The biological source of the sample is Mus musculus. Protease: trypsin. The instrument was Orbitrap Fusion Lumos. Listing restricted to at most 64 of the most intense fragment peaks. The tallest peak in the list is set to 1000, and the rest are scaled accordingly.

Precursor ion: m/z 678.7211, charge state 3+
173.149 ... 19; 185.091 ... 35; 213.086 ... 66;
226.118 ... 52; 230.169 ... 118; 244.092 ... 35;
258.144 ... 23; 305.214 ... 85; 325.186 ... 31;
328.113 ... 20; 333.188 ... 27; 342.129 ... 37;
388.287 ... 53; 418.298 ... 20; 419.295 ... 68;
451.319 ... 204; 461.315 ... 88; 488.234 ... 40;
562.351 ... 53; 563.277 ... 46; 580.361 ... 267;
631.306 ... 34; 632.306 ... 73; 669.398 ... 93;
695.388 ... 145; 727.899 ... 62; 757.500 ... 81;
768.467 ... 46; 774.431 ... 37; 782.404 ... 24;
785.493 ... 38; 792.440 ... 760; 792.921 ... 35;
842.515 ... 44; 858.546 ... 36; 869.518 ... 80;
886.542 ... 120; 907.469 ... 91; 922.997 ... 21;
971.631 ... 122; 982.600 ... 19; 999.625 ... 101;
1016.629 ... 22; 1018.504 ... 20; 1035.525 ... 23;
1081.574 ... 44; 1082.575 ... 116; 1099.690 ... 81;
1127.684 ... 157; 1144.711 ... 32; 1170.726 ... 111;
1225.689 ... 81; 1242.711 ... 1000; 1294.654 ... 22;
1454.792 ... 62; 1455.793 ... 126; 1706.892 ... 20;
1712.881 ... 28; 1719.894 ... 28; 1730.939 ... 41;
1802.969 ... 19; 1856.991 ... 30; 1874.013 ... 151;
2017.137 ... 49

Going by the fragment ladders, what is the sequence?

Precursor m/z 678.7211, charge 3+, neutral mass 2033.141 Da.

The y-ion series, read from the C-terminus, with a start of 19.018 (water plus a proton):
y1 451.319: +432.301 = K(+304.21)
y2 580.361: +129.042 = E
y3 695.388: +115.027 = D
y4 792.440: +97.052 = P
y5 907.469: +115.029 = D
y6 1035.525: +128.056 = Q
MH+ minus the last y ion: 998.62 = a gap that this step does not resolve

b ladder, starting at 1.007 for a proton, read from the N-terminus:
b1 461.315: +460.308 = R with the terminal +304.21
b ion 785.493: +324.178 = a gap that this step does not resolve
b ion 886.542: +101.049 = T
b ion 999.625: +113.083 = L/I
b ion 1127.684: +128.059 = Q
b ion 1242.711: +115.027 = D
b ion 1454.792: +212.081 = a gap (could be D + P, in either order)
Delta mass, final b ion to full peptide (MH+ minus water): 561.35 = a gap (could be E + K(+304.21), in either order)

So far the sequence reads [+304.2071]-R<324.178>TLQDPDEK[+304.2071], with masses in place of the unread parts. Read L as L or I.

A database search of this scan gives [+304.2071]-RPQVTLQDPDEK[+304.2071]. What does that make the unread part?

PQV accounts for the 324.178 gap (calc. 324.180).
Its calculated mass is 2033.140 Da, and the precursor gives 2033.141.

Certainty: 99%
Peak assignments: {"internal DP-CO": 185.091, "internal DP": 213.086, "internal PQ": 226.118, "internal QD": 244.092, "cleaved tag": 305.214, "internal PQV": 325.186, "internal DPD": 328.113, "internal PDE": 342.129, "y1": 451.319, "b1": 461.315, "y2-H2O": 562.351, "y2": 580.361, "b3-NH3": 669.398, "y3": 695.388, "b10^2": 727.899, "a4": 757.500, "b4-NH3": 768.467, "y4-H2O": 774.431, "b4": 785.493, "y4": 792.440, "a5": 858.546, "b5-NH3": 869.518, "b5": 886.542, "y5": 907.469, "a6": 971.631, "b6-NH3": 982.600, "b6": 999.625, "y6-NH3": 1018.504, "y6": 1035.525, "a7": 1099.690, "b7": 1127.684, "b8-NH3": 1225.689, "b8": 1242.711, "b10": 1454.792}